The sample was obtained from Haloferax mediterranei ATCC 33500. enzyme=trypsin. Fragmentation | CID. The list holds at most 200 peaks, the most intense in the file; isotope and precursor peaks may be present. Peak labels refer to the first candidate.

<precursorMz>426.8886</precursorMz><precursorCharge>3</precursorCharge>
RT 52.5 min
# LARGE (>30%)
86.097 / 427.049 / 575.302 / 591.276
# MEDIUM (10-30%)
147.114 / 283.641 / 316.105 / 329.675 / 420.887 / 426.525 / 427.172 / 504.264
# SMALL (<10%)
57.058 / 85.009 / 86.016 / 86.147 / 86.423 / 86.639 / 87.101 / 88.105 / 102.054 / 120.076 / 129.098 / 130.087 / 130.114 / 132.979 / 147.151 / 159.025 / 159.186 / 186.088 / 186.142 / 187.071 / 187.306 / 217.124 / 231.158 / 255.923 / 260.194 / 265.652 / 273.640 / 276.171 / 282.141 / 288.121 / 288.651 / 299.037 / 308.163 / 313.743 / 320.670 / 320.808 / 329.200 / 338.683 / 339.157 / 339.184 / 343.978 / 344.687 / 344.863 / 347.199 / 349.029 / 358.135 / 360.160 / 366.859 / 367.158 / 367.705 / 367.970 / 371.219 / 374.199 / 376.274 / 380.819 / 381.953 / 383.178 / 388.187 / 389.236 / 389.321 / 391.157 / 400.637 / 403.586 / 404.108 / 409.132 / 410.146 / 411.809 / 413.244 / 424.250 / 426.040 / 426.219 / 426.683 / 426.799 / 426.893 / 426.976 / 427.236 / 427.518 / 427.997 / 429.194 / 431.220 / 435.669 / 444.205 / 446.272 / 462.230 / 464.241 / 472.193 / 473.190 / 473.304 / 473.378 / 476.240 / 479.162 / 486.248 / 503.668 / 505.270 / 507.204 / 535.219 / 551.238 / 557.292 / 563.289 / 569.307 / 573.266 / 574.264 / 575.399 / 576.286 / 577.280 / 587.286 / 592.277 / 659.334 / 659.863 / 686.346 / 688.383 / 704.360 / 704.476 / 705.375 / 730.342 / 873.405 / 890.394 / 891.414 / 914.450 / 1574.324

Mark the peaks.
  147.114 y1
  260.194 y2
  389.236 y3
  504.264 y4
  575.302 y5
  688.383 y6
  276.171 b2
  462.230 b4
  591.276 b5
  704.360 b6
  130.087 y1-17
  486.248 y4-18
  557.292 y5-18
  914.450 y8-18
  329.200 b3-18
  573.266 b5-18
  686.346 b6-18
  873.405 b8-17
  420.887 precursor-18^3
  187.071 int(AD)
  429.194 int(ADEL)
  444.205 int(KADE)
  86.097 immonium L/I
  102.054 immonium E
  505.270 y4+i
  574.264 b5-18+i
  592.277 b5+i

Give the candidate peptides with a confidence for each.
FKADELADEIK (confident)

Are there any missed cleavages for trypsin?
1: after K2.

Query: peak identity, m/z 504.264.
The m/z 504.264 peak is y4, meaning the last 4 residues (DEIK), charge 1+.

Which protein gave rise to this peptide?
2-oxoglutarate synthase subunit KorA (korA, I3R2X3), residues 566 to 576.